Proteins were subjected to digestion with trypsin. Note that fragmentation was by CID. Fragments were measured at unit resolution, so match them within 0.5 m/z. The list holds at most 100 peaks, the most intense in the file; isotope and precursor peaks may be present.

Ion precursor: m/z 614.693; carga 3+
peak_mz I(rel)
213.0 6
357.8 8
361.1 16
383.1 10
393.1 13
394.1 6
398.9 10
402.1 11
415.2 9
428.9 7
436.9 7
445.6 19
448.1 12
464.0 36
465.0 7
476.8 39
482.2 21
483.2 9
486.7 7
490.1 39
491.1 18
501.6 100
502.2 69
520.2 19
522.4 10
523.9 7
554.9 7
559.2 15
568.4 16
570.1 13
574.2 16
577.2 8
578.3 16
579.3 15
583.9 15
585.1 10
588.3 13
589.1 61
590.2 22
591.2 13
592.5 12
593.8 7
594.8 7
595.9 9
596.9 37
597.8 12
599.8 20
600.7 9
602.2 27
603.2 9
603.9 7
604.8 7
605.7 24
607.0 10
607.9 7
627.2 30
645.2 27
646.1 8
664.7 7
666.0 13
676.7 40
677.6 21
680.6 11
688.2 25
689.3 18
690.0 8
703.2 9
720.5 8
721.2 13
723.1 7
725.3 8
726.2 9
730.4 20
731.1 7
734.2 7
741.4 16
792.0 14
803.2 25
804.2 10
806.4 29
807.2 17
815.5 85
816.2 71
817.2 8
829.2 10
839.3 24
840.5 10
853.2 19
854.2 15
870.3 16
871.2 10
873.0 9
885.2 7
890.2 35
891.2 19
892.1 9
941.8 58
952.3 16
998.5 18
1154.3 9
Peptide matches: {"VIGIVSGVAGVSDVVETLK": "99%"}
Formula: C82H144N20O27
Monoisotopic mass: 1841.0510 Da
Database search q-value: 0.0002
Precursor neutral mass: 1841.057 Da
Order not fixed by the main ion series: V1-I2, G3-I4, S6-V8, G10-V11, L18-K19
Annotation: 213.0: b2; 361.1: y3; 383.1: b4; 402.1: y7++; 476.8: b11++; 482.2: b5; 483.2: b5 isotope; 490.1: y4; 520.2: b12++; 523.9: y10++; 559.2: y11++; 589.1: y5; 590.2: y5 isotope; 627.2: b14++; 676.7: b15++; 688.2: y6; 725.3: b8; 730.4: y15++; 741.4: b16++; 792.0: b17++; 803.2: y7; 804.2: y7 isotope; 815.5: y17++; 890.2: y8; 891.2: y8 isotope